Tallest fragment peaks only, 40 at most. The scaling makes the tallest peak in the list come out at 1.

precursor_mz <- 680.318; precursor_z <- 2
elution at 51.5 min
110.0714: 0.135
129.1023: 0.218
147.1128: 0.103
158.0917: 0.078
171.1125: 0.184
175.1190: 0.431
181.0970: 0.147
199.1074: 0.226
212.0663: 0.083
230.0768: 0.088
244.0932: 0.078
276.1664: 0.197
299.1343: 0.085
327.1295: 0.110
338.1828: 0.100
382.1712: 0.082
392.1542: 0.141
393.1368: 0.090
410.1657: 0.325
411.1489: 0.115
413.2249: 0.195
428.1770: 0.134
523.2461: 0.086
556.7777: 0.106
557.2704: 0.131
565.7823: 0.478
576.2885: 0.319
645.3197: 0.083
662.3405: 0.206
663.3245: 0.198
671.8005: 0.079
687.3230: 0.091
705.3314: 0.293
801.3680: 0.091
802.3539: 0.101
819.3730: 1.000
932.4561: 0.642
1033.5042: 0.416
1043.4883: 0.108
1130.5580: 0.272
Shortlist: {"[+27.9949]-SNPTLNEYHTR": 0.90}
Modifications: formylation on the N-terminus | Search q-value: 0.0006 | From protein: Apolipoprotein A-I (Apoa1, Q00623) | Location: 206-216 | Order not shown by the fragments: S1-N2
Labelled peaks: {"Imm-H": 110.0714, "y1-NH3": 158.0917, "internal-PT-CO": 171.1125, "y1": 175.1190, "internal-PT-H2O": 181.0970, "internal-PT": 199.1074, "b2-H2O": 212.0663, "b2": 230.0768, "internal-NE": 244.0932, "y2": 276.1664, "a3": 299.1343, "b3": 327.1295, "b4-H2O": 410.1657, "b4-NH3": 411.1489, "y3": 413.2249, "b4": 428.1770, "b5-H2O": 523.2461, "y9-H2O^2+": 556.7777, "y9-NH3^2+": 557.2704, "y9^2+": 565.7823, "y4": 576.2885, "precursor-NH3^2+": 671.8005, "y5-H2O": 687.3230, "y5": 705.3314, "y6-H2O": 801.3680, "y6-NH3": 802.3539, "y6": 819.3730, "y7": 932.4561, "y8": 1033.5042, "y9": 1130.5580}

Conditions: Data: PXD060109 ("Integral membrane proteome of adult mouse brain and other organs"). The sample material stems from Mus musculus. Sample details: genotype: wild type; material: lung; extract: integral membrane fraction (carbonate-extracted); time: adult. Cleavage enzyme: trypsin.